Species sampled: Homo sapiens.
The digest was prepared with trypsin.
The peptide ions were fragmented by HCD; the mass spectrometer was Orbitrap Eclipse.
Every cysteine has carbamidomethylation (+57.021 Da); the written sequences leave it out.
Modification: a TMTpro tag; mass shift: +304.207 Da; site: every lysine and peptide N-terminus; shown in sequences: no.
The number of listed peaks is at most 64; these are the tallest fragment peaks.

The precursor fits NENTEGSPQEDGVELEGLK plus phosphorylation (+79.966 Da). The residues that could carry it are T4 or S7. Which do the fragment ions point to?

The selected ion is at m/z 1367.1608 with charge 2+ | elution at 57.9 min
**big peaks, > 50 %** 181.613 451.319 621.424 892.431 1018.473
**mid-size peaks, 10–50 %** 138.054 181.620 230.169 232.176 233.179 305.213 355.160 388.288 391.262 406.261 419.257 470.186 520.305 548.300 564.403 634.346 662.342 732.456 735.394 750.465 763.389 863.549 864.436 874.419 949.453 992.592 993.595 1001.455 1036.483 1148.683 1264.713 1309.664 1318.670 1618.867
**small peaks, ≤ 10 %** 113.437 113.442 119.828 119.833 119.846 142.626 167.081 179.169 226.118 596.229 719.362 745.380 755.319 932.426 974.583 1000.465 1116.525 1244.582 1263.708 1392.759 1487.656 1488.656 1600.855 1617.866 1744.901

Supporting ion data: b4 at 763.389, b5 at 892.431 and b6 at 949.453. Fit: S7, not T4. Localized to S7: NENTEGS[+79.9663]PQEDGVELEGLK.

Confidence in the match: very high, 99%
Peak assignments: 451.319: y1, 564.403: y2, 621.424: y3, 750.465: y4, 863.549: y5, 992.592: y6, 1148.683: y8, 1263.708: y9, 1392.759: y10, 1617.866: y12, 1036.483: y16 2+, 419.257: b1, 548.300: b2, 662.342: b3, 763.389: b4, 892.431: b5, 949.453: b6, 732.456: y4-H2O, 974.583: y6-H2O, 745.380: b4-H2O, 874.419: b5-H2O, 932.426: b6-NH3, 1018.473: b7-H3PO4, 1487.656: b11-H3PO4, 391.262: a1, 520.305: a2, 634.346: a3, 735.394: a4, 864.436: a5, 226.118: int PQ, 355.160: int PQE, 470.186: int PQED, 305.213: intact tag, 993.595: y6 iso1, 1264.713: y9 iso1, 1488.656: b11-H3PO4 iso1